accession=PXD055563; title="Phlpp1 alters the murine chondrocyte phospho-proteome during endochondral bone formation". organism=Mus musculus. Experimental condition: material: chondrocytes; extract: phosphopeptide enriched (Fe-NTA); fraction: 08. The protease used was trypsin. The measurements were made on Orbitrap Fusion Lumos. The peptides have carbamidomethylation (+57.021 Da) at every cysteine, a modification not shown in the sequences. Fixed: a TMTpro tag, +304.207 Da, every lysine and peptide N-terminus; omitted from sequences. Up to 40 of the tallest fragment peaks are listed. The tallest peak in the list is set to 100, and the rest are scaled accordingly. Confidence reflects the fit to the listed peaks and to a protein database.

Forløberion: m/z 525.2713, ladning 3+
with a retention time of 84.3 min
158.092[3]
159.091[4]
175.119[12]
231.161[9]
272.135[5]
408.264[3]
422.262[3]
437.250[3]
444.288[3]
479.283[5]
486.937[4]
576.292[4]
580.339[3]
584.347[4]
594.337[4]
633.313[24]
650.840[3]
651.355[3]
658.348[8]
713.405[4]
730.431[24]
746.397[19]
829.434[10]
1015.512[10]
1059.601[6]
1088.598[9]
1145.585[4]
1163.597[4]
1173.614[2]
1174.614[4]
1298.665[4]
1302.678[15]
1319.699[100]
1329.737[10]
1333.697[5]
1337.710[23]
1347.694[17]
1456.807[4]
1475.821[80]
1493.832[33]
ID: RWT(ph)LGGMVNR
Est. probability: 99%
Mods: phosphorylation on T3 | Molecular formula: C59[13C]7H110N19[15N]2O19PS | Precursor mass error: -0.0 ppm | Backbone bonds with an ion: 5 of 9 | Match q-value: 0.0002 | Precursor neutral mass: 1572.792 Da | Order not shown by the fragments: W2-T3, G6-N9
What each peak is: 175.12 y1, 576.29 y5, 633.31 y6, 746.40 y7, 231.16 b1^2, 158.09 y1-NH3, 272.14 y2-NH3, 829.43 y8-H3PO4, 1015.51 y9-H3PO4, 730.43 b3-H3PO4, 422.26 b4-H3PO4^2, 479.28 b6-H3PO4^2, 1088.60 b7-H3PO4, 594.34 b8-H3PO4^2, 651.36 b9-H3PO4^2, 159.09 immonium W